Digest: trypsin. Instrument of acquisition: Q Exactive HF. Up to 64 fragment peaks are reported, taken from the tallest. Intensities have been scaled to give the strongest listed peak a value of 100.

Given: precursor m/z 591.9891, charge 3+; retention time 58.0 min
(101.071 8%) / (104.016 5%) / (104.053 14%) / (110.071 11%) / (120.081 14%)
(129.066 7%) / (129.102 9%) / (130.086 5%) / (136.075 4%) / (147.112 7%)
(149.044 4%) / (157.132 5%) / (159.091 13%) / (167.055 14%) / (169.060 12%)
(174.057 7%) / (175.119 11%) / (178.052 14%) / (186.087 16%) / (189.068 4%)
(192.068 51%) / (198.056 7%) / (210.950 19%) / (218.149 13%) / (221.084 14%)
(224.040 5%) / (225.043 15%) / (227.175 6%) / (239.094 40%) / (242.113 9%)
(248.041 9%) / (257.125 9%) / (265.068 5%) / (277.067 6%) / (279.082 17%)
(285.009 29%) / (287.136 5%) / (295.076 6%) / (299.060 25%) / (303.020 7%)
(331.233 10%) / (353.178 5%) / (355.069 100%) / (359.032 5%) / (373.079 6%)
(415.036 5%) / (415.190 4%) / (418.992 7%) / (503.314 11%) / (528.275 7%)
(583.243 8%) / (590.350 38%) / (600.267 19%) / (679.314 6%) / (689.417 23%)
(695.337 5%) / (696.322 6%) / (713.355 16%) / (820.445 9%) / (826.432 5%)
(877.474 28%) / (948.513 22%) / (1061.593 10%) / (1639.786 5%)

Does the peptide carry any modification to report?
Negative.

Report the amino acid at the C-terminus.
Lysine (K)

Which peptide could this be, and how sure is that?
GQSAQQLLAGMVSTALAK, probability 0.99

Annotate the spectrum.
y1 = 147.112, y2 = 218.149, y3 = 331.233, y5 = 503.314, y6 = 590.350, y7 = 689.417, y8 = 820.445, y9 = 877.474, y10 = 948.513, y11 = 1061.593, b2 = 186.087, b6 = 600.267, b7 = 713.355, b8 = 826.432, y1-H2O = 129.102, y1-NH3 = 130.086, b2-NH3 = 169.060, b6-NH3 = 583.243, b7-H2O = 695.337, b7-NH3 = 696.322, int QSA = 287.136, int QSAQ = 415.190, Imm-Q = 101.071, Imm-M = 104.053